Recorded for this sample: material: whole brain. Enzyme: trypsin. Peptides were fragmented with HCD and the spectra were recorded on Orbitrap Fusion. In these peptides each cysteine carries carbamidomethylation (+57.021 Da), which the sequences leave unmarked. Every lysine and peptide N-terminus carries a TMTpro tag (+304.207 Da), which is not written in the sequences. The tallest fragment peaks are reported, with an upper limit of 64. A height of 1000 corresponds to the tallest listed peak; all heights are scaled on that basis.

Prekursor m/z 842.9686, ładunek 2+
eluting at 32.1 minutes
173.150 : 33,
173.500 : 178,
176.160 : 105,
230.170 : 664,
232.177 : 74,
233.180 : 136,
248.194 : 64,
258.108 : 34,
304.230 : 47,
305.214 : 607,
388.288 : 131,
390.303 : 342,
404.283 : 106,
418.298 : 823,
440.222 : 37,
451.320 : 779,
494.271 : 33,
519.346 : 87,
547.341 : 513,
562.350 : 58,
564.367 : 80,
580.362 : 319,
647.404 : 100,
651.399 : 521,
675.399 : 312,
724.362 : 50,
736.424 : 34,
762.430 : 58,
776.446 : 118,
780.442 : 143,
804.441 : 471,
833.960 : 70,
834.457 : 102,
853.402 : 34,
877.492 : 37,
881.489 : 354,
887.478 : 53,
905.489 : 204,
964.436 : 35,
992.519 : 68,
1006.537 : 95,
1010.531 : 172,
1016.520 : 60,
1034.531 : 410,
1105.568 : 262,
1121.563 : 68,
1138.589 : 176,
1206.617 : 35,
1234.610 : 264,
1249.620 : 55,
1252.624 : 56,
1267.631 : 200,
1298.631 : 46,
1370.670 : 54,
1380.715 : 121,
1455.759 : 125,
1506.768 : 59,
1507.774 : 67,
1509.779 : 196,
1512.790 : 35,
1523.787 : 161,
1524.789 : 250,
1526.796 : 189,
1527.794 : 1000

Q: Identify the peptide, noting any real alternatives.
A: LEQETEAEK
Probability: 99%
Not ruled out: none found

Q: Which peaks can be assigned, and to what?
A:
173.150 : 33 [n/a],
173.500 : 178 [n/a],
176.160 : 105 [n/a],
230.170 : 664 [n/a],
232.177 : 74 [n/a],
233.180 : 136 [n/a],
248.194 : 64 [n/a],
258.108 : 34 [internal EQ],
304.230 : 47 [n/a],
305.214 : 607 [cleaved tag],
388.288 : 131 [n/a],
390.303 : 342 [a1],
404.283 : 106 [n/a],
418.298 : 823 [b1],
440.222 : 37 [n/a],
451.320 : 779 [y1],
494.271 : 33 [n/a],
519.346 : 87 [a2],
547.341 : 513 [b2],
562.350 : 58 [y2-H2O],
564.367 : 80 [n/a],
580.362 : 319 [y2],
647.404 : 100 [a3],
651.399 : 521 [y3],
675.399 : 312 [b3],
724.362 : 50 [n/a],
736.424 : 34 [n/a],
762.430 : 58 [y4-H2O],
776.446 : 118 [a4],
780.442 : 143 [y4],
804.441 : 471 [b4],
833.960 : 70 [parent-H2O²⁺],
834.457 : 102 [parent-NH3²⁺],
853.402 : 34 [n/a],
877.492 : 37 [a5],
881.489 : 354 [y5],
887.478 : 53 [b5-H2O],
905.489 : 204 [b5],
964.436 : 35 [n/a],
992.519 : 68 [y6-H2O],
1006.537 : 95 [a6],
1010.531 : 172 [y6],
1016.520 : 60 [b6-H2O],
1034.531 : 410 [b6],
1105.568 : 262 [b7],
1121.563 : 68 [y7-NH3],
1138.589 : 176 [y7],
1206.617 : 35 [a8],
1234.610 : 264 [b8],
1249.620 : 55 [y8-H2O],
1252.624 : 56 [n/a],
1267.631 : 200 [y8],
1298.631 : 46 [n/a],
1370.670 : 54 [n/a],
1380.715 : 121 [n/a],
1455.759 : 125 [n/a],
1506.768 : 59 [n/a],
1507.774 : 67 [n/a],
1509.779 : 196 [n/a],
1512.790 : 35 [n/a],
1523.787 : 161 [n/a],
1524.789 : 250 [n/a],
1526.796 : 189 [n/a],
1527.794 : 1000 [n/a]

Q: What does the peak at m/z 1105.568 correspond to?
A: m/z 1105.568 corresponds to b7, i.e. the first 7 residues (LEQETEA), charge 1+.